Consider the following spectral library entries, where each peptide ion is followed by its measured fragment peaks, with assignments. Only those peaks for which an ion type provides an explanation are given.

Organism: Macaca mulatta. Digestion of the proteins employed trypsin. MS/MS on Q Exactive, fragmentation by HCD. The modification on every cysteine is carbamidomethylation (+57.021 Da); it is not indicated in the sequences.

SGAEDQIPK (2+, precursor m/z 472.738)
244.165 = 100 [y2],
145.061 = 47 [b2],
129.102 = 39 [y1-H2O],
729.378 = 29 [y6],
130.086 = 22 [y1-NH3],
147.113 = 21 [y1],
117.066 = 19 [a2],
373.135 = 15 [int(EDQ)],
129.066 = 9 [int(GA)],
800.414 = 9 [y7],
600.331 = 8 [y5],
226.155 = 7 [y2-H2O],
173.092 = 7 [int(AE-CO)],
857.432 = 6 [y8],
101.072 = 6 [immonium Q],
683.296 = 6 [b7-H2O],
201.088 = 6 [int(AE)],
102.055 = 6 [immonium E],
444.171 = 4 [int(AEDQ)]
Estimated confidence: confident

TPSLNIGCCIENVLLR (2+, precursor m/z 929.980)
1233.611 = 100 [y10],
171.113 = 61 [a2],
199.107 = 41 [b2],
175.119 = 36 [y1],
513.269 = 29 [b5],
1346.683 = 28 [y11],
1460.714 = 26 [y12],
286.139 = 24 [b3],
626.350 = 23 [b6],
921.458 = 21 [p-NH3^2],
185.165 = 14 [int(VL-CO)],
213.159 = 13 [int(VL)],
598.356 = 13 [a6],
381.213 = 12 [b4-H2O],
268.128 = 12 [b3-H2O],
743.443 = 12 [y6],
614.400 = 11 [y5],
495.253 = 11 [b5-H2O],
401.285 = 10 [y3],
496.241 = 9 [b5-NH3],
920.967 = 9 [p-H2O^2],
1016.536 = 8 [y8],
1176.586 = 8 [y9]
Estimated confidence: confident